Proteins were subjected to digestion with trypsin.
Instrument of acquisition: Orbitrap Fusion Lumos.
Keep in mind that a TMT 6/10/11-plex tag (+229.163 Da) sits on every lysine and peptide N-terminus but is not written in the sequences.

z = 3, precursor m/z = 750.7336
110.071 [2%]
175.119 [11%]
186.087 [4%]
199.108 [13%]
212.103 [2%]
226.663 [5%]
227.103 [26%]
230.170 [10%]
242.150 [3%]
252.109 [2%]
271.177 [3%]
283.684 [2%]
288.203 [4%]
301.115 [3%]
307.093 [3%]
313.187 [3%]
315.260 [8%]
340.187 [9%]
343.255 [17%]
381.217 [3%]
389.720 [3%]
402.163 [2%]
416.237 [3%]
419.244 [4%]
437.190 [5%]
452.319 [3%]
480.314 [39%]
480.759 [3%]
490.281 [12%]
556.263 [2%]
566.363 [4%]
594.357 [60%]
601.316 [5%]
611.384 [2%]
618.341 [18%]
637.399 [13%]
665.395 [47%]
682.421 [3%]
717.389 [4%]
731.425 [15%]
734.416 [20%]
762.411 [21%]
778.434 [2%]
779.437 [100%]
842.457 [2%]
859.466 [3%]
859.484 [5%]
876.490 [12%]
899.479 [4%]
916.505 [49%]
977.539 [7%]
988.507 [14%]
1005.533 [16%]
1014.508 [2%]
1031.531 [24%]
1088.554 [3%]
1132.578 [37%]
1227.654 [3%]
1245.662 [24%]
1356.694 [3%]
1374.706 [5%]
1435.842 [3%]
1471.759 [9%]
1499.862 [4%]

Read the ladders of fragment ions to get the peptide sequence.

The precursor ion at m/z 750.7336 carries charge 3+, so its neutral mass is 2249.179 Da.

The y ladder begins at 19.018 (water plus a proton) and is read from the C-terminus:
y1 175.119: +156.101 = R
y2 288.203: +113.084 = L/I
y3 419.244: +131.041 = M
y4 490.281: +71.037 = A
y5 618.341: +128.060 = Q
y6 731.425: +113.084 = L/I
y7 859.484: +128.059 = Q
y8 916.505: +57.021 = G
y9 1031.531: +115.026 = D
y10 1132.578: +101.047 = T
y11 1245.662: +113.084 = L/I
y12 1374.706: +129.044 = E
y13 1471.759: +97.053 = P
From the last y ion up to MH+: 778.43 = an unassigned stretch

b ladder (N-terminus first), start = proton (1.007):
b1 343.255: +342.248 = L/I with the terminal +229.16
b2 480.314: +137.059 = H
b3 594.357: +114.043 = N
b4 665.395: +71.038 = A
b5 779.437: +114.042 = N
b6 876.490: +97.053 = P
b7 1005.533: +129.043 = E

The assignment is IHNANPELTDGQIQAMLR, and calculation gives its mass as 2249.179 Da. The mass differences alone cannot distinguish L from I.

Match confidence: firm
Matched peaks: 110.071 (Imm-H); 175.119 (y1+); 186.087 (int(NA)); 199.108 (int(PE-CO)); 212.103 (int(NP)); 227.103 (int(PE)); 230.170 (whole tag); 242.150 (int(QI)); 252.109 (int(HN)); 271.177 (y2-NH3+); 288.203 (y2+); 301.115 (int(DGQ)); 313.187 (int(IQA)); 315.260 (a1+); 340.187 (int(PEL)); 343.255 (b1+); 381.217 (b5-H2O++); 402.163 (int(TDGQ)); 419.244 (y3+); 437.190 (int(HNAN)); 452.319 (a2+); 480.314 (b2+); 490.281 (y4+); 556.263 (int(PELTD)); 566.363 (a3+); 594.357 (b3+); 601.316 (y5-NH3+); 618.341 (y5+); 637.399 (a4+); 665.395 (b4+); 731.425 (y6+); 762.411 (b5-NH3+); 779.437 (b5+); 842.457 (y7-NH3+); 859.466 (b6-NH3+); 859.484 (y7+); 876.490 (b6+); 899.479 (y8-NH3+); 916.505 (y8+); 977.539 (a7+); 988.507 (b7-NH3+); 1005.533 (b7+); 1014.508 (y9-NH3+); 1031.531 (y9+); 1132.578 (y10+); 1227.654 (y11-H2O+); 1245.662 (y11+); 1356.694 (y12-H2O+); 1374.706 (y12+); 1471.759 (y13+)